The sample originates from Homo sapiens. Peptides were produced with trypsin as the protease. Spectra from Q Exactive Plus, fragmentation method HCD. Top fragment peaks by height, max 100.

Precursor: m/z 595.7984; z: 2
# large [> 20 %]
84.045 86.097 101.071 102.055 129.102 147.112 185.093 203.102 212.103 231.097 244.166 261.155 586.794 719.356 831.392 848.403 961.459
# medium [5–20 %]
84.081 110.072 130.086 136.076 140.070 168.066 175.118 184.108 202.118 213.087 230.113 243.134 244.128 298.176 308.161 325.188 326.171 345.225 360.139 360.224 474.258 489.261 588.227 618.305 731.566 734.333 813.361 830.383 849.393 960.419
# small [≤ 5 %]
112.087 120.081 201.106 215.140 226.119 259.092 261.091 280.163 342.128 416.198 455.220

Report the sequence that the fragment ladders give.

The 2+ precursor at m/z 595.7984 corresponds to a neutral mass of 1189.582 Da.

From a start of water plus a proton (19.018), the y ions read from the C-terminal end:
y1 147.112: +128.094 = K
y2 261.155: +114.043 = N
y3 360.224: +99.069 = V
y4 489.261: +129.037 = E
y5 618.305: +129.044 = E
y6 719.356: +101.051 = T
y7 848.403: +129.047 = E
Going from the last y ion to the whole peptide (MH+): 342.19 = perhaps R + W (order unknown)

The steps fix {342.19}ETEEVNK, where a mass stands for residues that they leave open.

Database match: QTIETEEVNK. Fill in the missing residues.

342.19: QTI, 342.190 by calculation
The whole peptide comes to 1189.583 Da, against 1189.582 measured.

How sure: very strong, 99%
Fragment matches: 147.112 -> y1+ +K, 261.155 -> y2+ +N, 360.224 -> y3+ +V, 489.261 -> y4+ +E, 618.305 -> y5+ +E, 719.356 -> y6+ +T, 848.403 -> y7+ +E, 230.113 -> b2+ +QT, 129.102 -> y1-H2O+, 130.086 -> y1-NH3+, 244.128 -> y2-NH3+, 830.383 -> y7-H2O+, 212.103 -> b2-H2O+, 213.087 -> b2-NH3+, 325.188 -> b3-H2O+, 326.171 -> b3-NH3+, 813.361 -> b7-H2O+, 101.071 -> a1+, 202.118 -> a2+, 586.794 -> parent-H2O++, 203.102 -> int(ET-CO), 215.140 -> int(TI), 231.097 -> int(ET), 243.134 -> int(IE), 259.092 -> int(EE), 342.128 -> int(ETE-H2O), 360.139 -> int(ETE), 84.045 -> immonium E-H2O, 84.081 -> immonium K-NH3, 86.097 -> immonium L/I, 102.055 -> immonium E